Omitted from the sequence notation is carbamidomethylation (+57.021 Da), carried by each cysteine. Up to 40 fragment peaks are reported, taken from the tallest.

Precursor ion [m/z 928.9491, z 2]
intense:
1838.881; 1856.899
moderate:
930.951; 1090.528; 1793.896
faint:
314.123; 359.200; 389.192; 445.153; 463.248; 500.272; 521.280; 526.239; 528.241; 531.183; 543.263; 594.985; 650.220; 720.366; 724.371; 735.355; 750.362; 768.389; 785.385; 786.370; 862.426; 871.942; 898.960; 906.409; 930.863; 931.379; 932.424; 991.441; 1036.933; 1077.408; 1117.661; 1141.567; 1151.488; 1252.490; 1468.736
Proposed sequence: QLM(+15.99)HQLPIYDQDPSR (high, 90%)
Precursor mass error: -2.7 ppm | Matched intensity: 12% | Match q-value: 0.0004 | Protein: LIM and cysteine-rich domains protein 1 (LMCD1, Q9NZU5) | Taxon: Homo sapiens | Precursor neutral mass: 1855.884 Da | Order not shown by the fragments: Q1-M3, Q5-L6, P7-D12, P13-R15
Annotated peaks:
y3	359.20
b3	389.19
b4	526.24
b6-NH3	750.36
y9	1090.53
y12	1468.74

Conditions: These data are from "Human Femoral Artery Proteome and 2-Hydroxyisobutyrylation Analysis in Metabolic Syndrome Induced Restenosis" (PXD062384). The sample was taken from Homo sapiens. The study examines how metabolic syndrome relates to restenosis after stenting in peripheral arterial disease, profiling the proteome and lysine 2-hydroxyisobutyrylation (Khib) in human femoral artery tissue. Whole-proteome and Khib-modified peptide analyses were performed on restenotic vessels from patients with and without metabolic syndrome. Digestion of the proteins employed trypsin. The instrument in this experiment was timsTOF Pro. Fragments with a clear isotope pattern were recalculated as singly charged ions.